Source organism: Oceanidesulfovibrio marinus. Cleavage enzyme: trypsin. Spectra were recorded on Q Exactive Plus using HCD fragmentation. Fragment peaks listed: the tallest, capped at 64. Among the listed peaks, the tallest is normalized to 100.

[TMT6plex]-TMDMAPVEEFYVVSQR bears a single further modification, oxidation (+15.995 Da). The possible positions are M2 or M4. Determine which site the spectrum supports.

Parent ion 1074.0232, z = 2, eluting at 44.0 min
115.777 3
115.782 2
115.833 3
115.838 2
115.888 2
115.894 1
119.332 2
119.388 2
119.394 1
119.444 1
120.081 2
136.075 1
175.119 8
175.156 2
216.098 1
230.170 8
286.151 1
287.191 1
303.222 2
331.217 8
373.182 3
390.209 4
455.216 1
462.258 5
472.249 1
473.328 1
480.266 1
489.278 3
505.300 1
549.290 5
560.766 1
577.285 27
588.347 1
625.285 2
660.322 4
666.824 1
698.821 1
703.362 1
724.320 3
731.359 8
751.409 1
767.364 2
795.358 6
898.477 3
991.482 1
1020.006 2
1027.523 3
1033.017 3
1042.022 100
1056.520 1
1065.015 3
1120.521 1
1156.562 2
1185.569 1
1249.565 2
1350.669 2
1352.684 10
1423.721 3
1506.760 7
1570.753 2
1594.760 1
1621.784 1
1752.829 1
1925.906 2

The modification is assigned to M4: [TMT6plex]-TMDM[Oxidation]APVEEFYVVSQR. With the modification on M4 there is a fit to b2 at 462.258, b3 at 577.285 and y13 at 1570.753; with it on M2 there is not.

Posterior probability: 99%
Marked peaks: {"y1": 175.119, "y3": 390.209, "y4": 489.278, "y5": 588.347, "y6": 751.409, "y7": 898.477, "y8": 1027.523, "y9": 1156.562, "y11": 1352.684, "y12": 1423.721, "y13": 1570.753, "b1": 331.217, "b2": 462.258, "b3": 577.285, "b4": 724.320, "b5": 795.358, "b7": 991.482, "b8": 1120.521, "b9": 1249.565, "y2-NH3": 286.151, "y3-NH3": 373.182, "y4-NH3": 472.249, "y12-H2O(2+)": 703.362, "y13-CH4SO": 1506.760, "y14-CH4SO": 1621.784, "y15-CH4SO": 1752.829, "b4-CH4SO": 660.322, "b5-CH4SO": 731.359, "b8-CH4SO": 1056.520, "b9-CH4SO": 1185.569, "b12-CH4SO": 1594.760, "a1": 303.222, "a3": 549.290, "a5": 767.364, "parent-CH4SO(2+)": 1042.022, "parent-H2O(2+)": 1065.015, "int. PVEE": 455.216, "imm. F": 120.081, "imm. Y": 136.075, "tag ion": 230.170}